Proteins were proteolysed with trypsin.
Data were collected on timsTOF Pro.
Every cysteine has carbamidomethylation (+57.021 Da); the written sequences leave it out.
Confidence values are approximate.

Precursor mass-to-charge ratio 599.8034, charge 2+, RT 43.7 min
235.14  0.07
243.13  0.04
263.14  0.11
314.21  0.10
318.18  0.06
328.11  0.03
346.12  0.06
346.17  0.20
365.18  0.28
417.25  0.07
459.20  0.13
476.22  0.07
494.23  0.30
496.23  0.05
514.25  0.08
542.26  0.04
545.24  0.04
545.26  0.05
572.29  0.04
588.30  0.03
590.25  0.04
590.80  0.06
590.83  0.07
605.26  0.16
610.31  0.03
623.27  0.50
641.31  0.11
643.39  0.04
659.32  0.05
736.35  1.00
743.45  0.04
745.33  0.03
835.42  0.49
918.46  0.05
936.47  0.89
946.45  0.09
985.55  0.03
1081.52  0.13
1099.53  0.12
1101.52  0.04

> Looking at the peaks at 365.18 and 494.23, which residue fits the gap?
It works out to 129.05, which fits glutamate (E) (residue mass 129.04).

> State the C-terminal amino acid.
Lysine, i.e. K.

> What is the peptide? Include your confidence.
* VYTVIEESMK	0.99

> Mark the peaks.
{"a2": 235.14, "int(IE)": 243.13, "b2": 263.14, "int(TVI)": 314.21, "int(EES-18)": 328.11, "int(EES)": 346.12, "b3-18": 346.17, "y3": 365.18, "int(IEES)": 459.20, "y4-18": 476.22, "y4": 494.23, "prec-18^2": 590.80, "y5-18": 605.26, "y5": 623.27, "y6": 736.35, "y7": 835.42, "y8-18": 918.46, "y8": 936.47, "y9-18": 1081.52, "y9": 1099.53}

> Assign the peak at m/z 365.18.
The ion observed at m/z 365.18 is y3. It represents the last 3 residues (SMK), charge 1+.

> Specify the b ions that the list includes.
b2.

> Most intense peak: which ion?
You are looking at y6 at m/z 736.35, which corresponds to the last 6 residues (IEESMK), charge 1+.